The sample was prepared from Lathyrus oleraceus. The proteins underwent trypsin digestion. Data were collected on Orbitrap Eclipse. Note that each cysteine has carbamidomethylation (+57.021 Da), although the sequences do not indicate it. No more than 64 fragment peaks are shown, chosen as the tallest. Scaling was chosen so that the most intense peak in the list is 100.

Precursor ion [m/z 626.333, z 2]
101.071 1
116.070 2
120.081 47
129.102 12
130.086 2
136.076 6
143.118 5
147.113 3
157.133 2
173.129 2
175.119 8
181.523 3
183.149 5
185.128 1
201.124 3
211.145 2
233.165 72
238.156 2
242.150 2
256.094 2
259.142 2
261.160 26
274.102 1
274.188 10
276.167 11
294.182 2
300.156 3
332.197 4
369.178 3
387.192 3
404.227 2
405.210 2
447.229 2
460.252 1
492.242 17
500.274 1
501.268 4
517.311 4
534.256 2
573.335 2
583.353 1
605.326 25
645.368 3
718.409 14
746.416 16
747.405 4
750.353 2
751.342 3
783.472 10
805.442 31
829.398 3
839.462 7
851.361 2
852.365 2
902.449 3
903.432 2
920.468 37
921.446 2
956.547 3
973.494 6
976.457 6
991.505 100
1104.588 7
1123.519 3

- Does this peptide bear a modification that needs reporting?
  None.

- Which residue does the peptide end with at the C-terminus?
  Arginine, i.e. R.

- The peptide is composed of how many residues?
  Peptide length = 11 residues.

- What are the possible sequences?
  1. FLADSLLSETR, 99%

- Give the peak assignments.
  175.119 = y1 | 276.167 = y2 | 405.210 = y3 | 492.242 = y4 | 605.326 = y5 | 718.409 = y6 | 805.442 = y7 | 920.468 = y8 | 991.505 = y9 | 1104.588 = y10 | 261.160 = b2 | 332.197 = b3 | 534.256 = b5 | 259.142 = y2-NH3 | 973.494 = y9-H2O | 233.165 = a2 | 157.133 = LA-CO internal | 173.129 = SL-CO internal | 185.128 = LA internal | 201.124 = SL internal | 256.094 = ADS-H2O internal | 274.102 = ADS internal | 300.156 = LAD internal | 120.081 = immonium F

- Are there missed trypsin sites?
  No missed sites.

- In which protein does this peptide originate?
  FAD/NAD(P)-binding oxidoreductase family protein (KIW84_030314, A0A9D4XS06, Pisum sativum), residues 198 to 208.